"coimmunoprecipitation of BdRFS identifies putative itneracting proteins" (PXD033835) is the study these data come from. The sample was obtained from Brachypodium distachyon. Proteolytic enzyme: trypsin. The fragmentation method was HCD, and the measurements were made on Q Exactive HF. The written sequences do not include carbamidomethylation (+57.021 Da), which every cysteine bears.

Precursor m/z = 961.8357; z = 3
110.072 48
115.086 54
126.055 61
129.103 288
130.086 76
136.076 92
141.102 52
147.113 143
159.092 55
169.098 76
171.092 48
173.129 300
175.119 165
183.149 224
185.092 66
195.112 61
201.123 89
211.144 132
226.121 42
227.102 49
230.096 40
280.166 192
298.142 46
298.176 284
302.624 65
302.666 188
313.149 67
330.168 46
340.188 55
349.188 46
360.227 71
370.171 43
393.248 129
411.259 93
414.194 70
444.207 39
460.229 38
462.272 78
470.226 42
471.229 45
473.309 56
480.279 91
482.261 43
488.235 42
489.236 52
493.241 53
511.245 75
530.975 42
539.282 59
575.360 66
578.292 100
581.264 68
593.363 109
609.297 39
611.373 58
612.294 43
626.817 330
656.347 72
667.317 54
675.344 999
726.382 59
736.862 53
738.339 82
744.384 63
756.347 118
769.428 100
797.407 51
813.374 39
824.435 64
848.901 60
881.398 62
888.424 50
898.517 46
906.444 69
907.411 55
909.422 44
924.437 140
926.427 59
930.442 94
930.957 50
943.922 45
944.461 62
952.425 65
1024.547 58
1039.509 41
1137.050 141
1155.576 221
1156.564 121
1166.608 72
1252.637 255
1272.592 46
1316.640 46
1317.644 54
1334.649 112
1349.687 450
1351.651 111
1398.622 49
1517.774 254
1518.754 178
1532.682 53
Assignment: SLPISLPSQTPSSAPAPPPSSDLGSSHIR
Estimated confidence: good
PTMs: none
Mass error: +2.7 ppm
Backbone bonds with an ion: 11 of 28
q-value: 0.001
Source protein: SUF system FeS cluster assembly SufBD core domain-containing protein (LOC100825497, I1HBL2)
Position in protein: 99-127
Species: Brachypodium distachyon
Order not shown by the fragments: S1-L2, S5-L6, P7-A14, P15-A16, P19-D22, G24-I28
Annotation:
y1: 175.12
y6: 656.35
y7: 769.43
y11: 1155.58
y11 2+: 578.29
y12: 1252.64
y12 2+: 626.82
y13: 1349.69
y13 2+: 675.34
y15: 1517.77
b2: 201.12
b3: 298.18
b4: 411.26
b6: 611.37
b3-H2O: 280.17
b4-H2O: 393.25
b5-H2O: 480.28
b6-H2O: 593.36
a2: 173.13
int. AP-CO: 141.10
int. AP: 169.10
int. LP-CO: 183.15
int. PS: 185.09
int. PP: 195.11
int. LP: 211.14
int. PSQ: 313.15
immonium H: 110.07